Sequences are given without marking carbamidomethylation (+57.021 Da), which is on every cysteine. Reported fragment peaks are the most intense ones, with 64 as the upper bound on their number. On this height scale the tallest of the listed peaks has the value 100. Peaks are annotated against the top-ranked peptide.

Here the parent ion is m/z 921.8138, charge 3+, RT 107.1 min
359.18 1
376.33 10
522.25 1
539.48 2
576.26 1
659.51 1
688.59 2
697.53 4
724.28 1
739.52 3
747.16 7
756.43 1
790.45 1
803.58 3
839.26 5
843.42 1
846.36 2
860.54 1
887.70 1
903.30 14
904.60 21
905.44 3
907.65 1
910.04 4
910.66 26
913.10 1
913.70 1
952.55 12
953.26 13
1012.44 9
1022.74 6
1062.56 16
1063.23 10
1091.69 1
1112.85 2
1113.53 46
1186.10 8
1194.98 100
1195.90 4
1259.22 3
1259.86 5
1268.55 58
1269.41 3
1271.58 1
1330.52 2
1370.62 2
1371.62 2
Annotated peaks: 376.33 is b3, 739.52 is y7, 1012.44 is y19++, 1022.74 is y10, 1062.56 is y20++, 1113.53 is y21++, 1186.10 is y22-H2O++ or y22-NH3++, 1194.98 is y22++, 1259.22 is y23-H2O++, 1268.55 is y23++
Call: NNFYTTLVQAIVENK[Label:13C(6)]PADSSPDLSK[Label:13C(6)] (strong)
Modifications: a heavy SILAC label on K15 and a heavy SILAC label on K25
Theoretical neutral mass: 2762.4165 Da
Intensity explained: 61%
Cleavages seen: 7 of 24
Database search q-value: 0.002
Protein match: Alpha-1,2-mannosyltransferase MNN5 (MNN5, P46982)
Organism: Saccharomyces cerevisiae
Measured neutral mass: 2762.420 Da
Residues the ladder does not order: L7-K15, P16-D18, S19-K25

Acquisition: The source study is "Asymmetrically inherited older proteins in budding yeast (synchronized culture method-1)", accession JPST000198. Origin (species): Saccharomyces cerevisiae. The sample: material: mother cells; treatment: alpha-factor synchronization; time: one cell cycle after G1 release; fraction: fraction 4. The protease used was trypsin. These spectra were measured on LTQ Orbitrap. Expect fragment mass errors of up to 0.5 m/z.